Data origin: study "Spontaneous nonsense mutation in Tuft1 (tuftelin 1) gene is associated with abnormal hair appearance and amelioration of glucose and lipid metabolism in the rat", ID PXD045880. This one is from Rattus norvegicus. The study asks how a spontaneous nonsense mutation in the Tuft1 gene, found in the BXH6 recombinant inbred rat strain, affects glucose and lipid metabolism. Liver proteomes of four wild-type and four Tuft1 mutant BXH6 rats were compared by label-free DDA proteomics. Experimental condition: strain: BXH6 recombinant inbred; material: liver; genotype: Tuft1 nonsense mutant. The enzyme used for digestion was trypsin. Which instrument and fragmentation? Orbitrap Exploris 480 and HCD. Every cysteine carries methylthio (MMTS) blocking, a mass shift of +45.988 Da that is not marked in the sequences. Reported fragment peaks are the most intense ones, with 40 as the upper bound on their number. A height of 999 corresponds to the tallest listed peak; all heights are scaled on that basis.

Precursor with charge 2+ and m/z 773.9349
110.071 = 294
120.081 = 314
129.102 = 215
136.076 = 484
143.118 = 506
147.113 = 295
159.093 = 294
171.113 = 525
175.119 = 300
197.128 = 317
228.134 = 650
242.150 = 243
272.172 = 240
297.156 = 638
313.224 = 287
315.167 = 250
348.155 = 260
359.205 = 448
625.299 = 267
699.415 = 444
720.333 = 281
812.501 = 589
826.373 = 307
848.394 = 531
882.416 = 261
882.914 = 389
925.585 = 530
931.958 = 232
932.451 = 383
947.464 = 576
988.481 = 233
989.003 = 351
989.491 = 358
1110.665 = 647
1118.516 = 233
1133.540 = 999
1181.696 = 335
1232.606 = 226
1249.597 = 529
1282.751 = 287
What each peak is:
175.119: y1+ +R
272.172: y2+ +P
359.205: y3+ +S
699.415: y6+ +NII
812.501: y7+ +L
925.585: y8+ +L
1110.665: y10+ +GQ
1181.696: y11+ +A
1282.751: y12+ +T
348.155: b3-H2O+
136.076: immonium Y
Leading candidate: YTTAGQLLNIISPR
Probability correct: 99%
Formula: C69H115N19O21; Error: +2.4 ppm; Explained intensity: 29%; Source protein: StAR-related lipid transfer protein 4 (Stard4, D3Z9I9); Protein's organism: Rattus norvegicus; Neutral mass: 1545.855 Da; Order taken from the database: Y1-T2, G5-Q6, N9-I11